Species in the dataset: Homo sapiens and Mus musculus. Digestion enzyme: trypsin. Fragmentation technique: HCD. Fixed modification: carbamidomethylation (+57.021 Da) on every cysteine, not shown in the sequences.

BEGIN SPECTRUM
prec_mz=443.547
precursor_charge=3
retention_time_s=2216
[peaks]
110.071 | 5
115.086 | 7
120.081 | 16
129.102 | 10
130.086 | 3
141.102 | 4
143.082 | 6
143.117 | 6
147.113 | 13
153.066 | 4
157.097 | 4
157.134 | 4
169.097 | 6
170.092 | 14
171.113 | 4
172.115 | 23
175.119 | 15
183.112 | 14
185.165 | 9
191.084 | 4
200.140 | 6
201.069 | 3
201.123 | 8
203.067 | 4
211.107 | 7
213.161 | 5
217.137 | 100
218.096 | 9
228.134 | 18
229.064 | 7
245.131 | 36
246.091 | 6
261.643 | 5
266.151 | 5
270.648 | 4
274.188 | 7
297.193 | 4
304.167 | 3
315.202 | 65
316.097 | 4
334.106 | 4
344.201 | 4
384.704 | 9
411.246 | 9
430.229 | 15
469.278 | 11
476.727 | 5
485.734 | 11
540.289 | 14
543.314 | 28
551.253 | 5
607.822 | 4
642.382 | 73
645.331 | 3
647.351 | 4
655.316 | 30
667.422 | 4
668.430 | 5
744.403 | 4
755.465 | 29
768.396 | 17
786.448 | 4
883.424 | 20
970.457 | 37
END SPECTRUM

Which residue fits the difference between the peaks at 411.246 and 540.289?
The gap is 129.043, which matches glutamate (E), residue mass 129.043.

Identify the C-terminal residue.
Arginine, symbol R.

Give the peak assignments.
175.12 is y1 +R | 274.19 is y2 +V | 411.25 is y3 +H | 540.29 is y4 +E | 270.65 is y4²⁺ | 655.32 is y5 +D | 768.40 is y6 +L | 384.70 is y6²⁺ | 883.42 is y7 +D | 970.46 is y8 +S | 485.73 is y8²⁺ | 551.25 is y9²⁺ +M | 228.13 is b2 +LN | 261.64 is y4-H2O²⁺ | 476.73 is y8-H2O²⁺ | 211.11 is b2-NH3 | 200.14 is a2 | 316.10 is int(MSD-H2O) | 334.11 is int(MSD) | 110.07 is immonium H

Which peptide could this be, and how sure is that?
LNMSDLDEHVR, firm, 99%
Looks chimeric with: MLVIDPAK/2 at m/z 443.76, with 147.11 is y1 | 245.13 is b2 | 315.20 is y3 | 344.20 is b3 | 430.23 is y4 | 543.31 is y5 | 642.38 is y6 | 755.47 is y7